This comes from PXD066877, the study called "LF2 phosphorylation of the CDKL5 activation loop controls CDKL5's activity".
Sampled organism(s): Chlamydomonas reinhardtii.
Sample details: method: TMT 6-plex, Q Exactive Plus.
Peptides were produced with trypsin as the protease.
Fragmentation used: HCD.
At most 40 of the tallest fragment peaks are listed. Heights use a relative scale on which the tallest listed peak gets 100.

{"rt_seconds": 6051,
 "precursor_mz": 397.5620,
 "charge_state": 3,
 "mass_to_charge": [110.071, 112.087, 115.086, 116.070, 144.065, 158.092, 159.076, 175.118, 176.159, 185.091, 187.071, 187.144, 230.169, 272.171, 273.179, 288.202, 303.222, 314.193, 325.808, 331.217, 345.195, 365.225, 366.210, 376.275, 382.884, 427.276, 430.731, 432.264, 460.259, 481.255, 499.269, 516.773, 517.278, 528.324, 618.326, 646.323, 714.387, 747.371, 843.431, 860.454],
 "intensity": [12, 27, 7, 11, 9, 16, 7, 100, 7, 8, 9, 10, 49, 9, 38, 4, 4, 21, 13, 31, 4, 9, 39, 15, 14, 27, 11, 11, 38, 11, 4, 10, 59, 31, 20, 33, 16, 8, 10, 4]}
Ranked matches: {"[+229.1629]-TEGETLRR": "99%"}
Calculated monoisotopic mass: 1189.6618 Da | Precursor error: +2.0 ppm | Share of listed intensity explained: 80% | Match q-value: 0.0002 | Source protein: Trichohyalin-plectin-homology domain-containing protein (CHLRE_02g078550v5, A0A2K3E0E3) | Protein's organism: Chlamydomonas reinhardtii | Neutral mass: 1189.664 Da
Interpreted peaks: 175.118: y1, 273.179: y4²⁺, 366.210: y6²⁺, 430.731: y7²⁺, 331.217: b1, 460.259: b2, 517.278: b3, 646.323: b4, 747.371: b5, 860.454: b6, 158.092: y1-NH3, 314.193: y2-NH3, 427.276: y3-NH3, 528.324: y4-NH3, 714.387: y6-NH3, 843.431: y7-NH3, 499.269: b3-H2O, 303.222: a1, 432.264: a2, 618.326: a4, 159.076: internal-EG-CO, 187.071: internal-EG, 112.087: R-NH3 immonium, 230.169: cleaved tag